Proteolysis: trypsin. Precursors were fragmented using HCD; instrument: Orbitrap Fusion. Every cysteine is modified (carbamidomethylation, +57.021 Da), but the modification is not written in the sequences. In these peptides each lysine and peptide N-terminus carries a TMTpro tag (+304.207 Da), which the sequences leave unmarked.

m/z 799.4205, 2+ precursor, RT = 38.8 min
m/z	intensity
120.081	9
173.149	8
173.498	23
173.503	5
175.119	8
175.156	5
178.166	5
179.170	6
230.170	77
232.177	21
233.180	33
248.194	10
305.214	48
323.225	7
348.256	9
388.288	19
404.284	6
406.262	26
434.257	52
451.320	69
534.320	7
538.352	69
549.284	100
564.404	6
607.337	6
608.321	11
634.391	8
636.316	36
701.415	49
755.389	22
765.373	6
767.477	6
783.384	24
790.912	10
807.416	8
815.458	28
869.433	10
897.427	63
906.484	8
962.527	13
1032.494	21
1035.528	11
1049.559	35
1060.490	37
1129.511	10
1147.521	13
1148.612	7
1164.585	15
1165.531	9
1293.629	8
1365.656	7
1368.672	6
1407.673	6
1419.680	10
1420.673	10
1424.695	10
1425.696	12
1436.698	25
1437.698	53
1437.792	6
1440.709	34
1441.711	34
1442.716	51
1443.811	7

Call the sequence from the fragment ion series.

The precursor ion (m/z 799.4205, charge 2+) has a neutral mass of 1596.826 Da.

y series from the C-terminal end, starting value H2O + H+ (19.018):
y1 451.320: +432.302 = K(+304.21)
y2 538.352: +87.032 = S
y3 701.415: +163.063 = Y
y4 815.458: +114.043 = N
y5 962.527: +147.069 = F
y6 1049.559: +87.032 = S
y7 1164.585: +115.026 = D
Subtract the last y ion from the whole peptide (MH+): 433.25 = E with the terminal +304.21

b ions in order from the N-terminus, measured from a proton (1.007):
b1 434.257: +433.250 = E with the terminal +304.21
b2 549.284: +115.027 = D
b3 636.316: +87.032 = S
b4 783.384: +147.068 = F
b5 897.427: +114.043 = N
b6 1060.490: +163.063 = Y
b7 1147.521: +87.031 = S
Subtracting water and the last b ion from MH+: 432.30 = K(+304.21)

This spectrum was matched to EDSFNYSK, which has a computed mass of 1596.828 Da.

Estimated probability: 0.99
Peak identities: Imm-F = 120.081 | cleaved tag = 305.214 | a1 = 406.262 | b1 = 434.257 | y1 = 451.320 | y2 = 538.352 | b2 = 549.284 | a3 = 608.321 | b3 = 636.316 | y3 = 701.415 | a4 = 755.389 | b4-H2O = 765.373 | b4 = 783.384 | parent-NH3^2 = 790.912 | y4 = 815.458 | a5 = 869.433 | b5 = 897.427 | y5 = 962.527 | a6 = 1032.494 | y6 = 1049.559 | b6 = 1060.490 | b7-H2O = 1129.511 | b7 = 1147.521 | y7 = 1164.585